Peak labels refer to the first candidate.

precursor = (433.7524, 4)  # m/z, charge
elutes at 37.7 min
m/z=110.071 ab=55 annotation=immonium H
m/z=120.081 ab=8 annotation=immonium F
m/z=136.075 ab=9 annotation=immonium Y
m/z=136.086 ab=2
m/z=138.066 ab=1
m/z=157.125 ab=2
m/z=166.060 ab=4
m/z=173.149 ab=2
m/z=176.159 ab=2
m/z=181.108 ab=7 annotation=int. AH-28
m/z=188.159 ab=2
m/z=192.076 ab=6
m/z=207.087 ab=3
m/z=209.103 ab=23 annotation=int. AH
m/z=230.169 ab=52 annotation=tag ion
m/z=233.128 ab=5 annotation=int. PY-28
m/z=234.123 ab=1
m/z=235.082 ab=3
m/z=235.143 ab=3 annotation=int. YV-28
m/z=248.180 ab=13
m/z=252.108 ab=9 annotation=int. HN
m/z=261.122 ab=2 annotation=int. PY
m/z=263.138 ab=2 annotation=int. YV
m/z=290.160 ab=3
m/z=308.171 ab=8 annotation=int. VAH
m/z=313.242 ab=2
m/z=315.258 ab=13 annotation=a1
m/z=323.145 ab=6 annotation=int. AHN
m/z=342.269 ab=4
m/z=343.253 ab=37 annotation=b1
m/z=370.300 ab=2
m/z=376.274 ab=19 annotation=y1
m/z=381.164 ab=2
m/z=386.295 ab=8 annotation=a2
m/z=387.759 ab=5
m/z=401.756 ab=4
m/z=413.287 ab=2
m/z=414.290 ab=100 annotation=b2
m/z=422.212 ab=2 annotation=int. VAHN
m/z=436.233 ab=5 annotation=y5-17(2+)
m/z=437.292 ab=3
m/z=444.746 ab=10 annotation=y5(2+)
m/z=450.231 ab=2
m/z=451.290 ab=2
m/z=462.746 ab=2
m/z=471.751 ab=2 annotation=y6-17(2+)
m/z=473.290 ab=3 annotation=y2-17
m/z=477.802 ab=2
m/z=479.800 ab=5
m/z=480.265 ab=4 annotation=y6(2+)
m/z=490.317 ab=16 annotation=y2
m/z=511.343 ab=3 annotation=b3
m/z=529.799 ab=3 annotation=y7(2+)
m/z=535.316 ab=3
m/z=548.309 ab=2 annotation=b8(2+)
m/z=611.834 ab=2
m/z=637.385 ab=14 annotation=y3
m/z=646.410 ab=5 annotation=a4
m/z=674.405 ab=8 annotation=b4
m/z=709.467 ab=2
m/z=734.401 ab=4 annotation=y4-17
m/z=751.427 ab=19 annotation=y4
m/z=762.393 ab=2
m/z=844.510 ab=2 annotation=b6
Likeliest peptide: (+229.16)-IAPYVAHNFNK(+229.16) 99%
Mods: a TMT 6/10/11-plex tag on the N-terminus and a TMT 6/10/11-plex tag on K11
Elemental formula: C76[13C]8H128N18[15N]2O19
Theoretical neutral mass: 1730.9874 Da
Error: -4.0 ppm
Intensity explained: 84%
Cleavages seen: 10 of 10
Order not shown by the fragments: none

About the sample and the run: The origin of the sample is Mus musculus. Sample conditions: material: CD4+ T cell blasts; extract: streptavidin affinity purification; mixed: p110δ-AviTag vs control pull-down, unstimulated vs TCR-stimulated. Protein cleavage by trypsin. Instrument: Q Exactive Plus (fragmentation by HCD).